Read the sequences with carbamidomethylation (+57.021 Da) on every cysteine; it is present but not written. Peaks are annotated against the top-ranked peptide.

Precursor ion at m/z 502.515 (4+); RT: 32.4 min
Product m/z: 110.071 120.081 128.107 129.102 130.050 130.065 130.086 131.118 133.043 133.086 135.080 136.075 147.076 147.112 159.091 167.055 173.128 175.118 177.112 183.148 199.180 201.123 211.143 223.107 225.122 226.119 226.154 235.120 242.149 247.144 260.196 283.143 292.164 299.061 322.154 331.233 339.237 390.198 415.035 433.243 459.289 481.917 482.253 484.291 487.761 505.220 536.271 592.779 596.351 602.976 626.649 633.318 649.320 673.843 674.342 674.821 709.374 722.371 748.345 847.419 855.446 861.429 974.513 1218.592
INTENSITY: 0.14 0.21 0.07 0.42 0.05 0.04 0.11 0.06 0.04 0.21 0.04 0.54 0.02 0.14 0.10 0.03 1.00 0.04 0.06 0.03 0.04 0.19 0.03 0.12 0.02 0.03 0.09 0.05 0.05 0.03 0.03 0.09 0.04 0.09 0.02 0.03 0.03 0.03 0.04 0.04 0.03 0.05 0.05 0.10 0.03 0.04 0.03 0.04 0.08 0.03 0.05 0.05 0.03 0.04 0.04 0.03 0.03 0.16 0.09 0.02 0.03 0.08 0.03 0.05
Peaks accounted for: {"imm. H": 110.071, "imm. F": 120.081, "y1-H2O": 129.102, "y1-NH3": 130.086, "imm. C(cam)": 133.043, "imm. Y": 136.075, "y1": 147.112, "a2": 173.128, "b2": 201.123, "PK internal": 226.154, "y2": 260.196, "y3": 331.233, "y4": 459.289, "y12+++": 481.917, "y12+++ iso1": 482.253, "y13+++": 536.271, "y5": 596.351, "y15+++": 602.976, "y11++": 673.843, "y11++ iso1": 674.342, "y12++": 722.371, "y14++": 847.419, "y7": 855.446, "y10": 1218.592}
Sequences that fit:
1. SILSYPKDFTCVHQALK, 99%
Chemical formula: C91H143N23O26S | Calculated monoisotopic mass: 2006.0295 Da | Share of listed intensity explained: 63% | Bonds covered: 12 of 16 | Precursor neutral mass: 2006.031 Da

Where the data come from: Derived from Homo sapiens. The sample: material: urine; clinical group: healthy; extract: protein fraction (ultrafiltration retentate, digested); fraction: fraction 7-9; method: LC-MS/MS, Q Exactive. Dissociation method: HCD.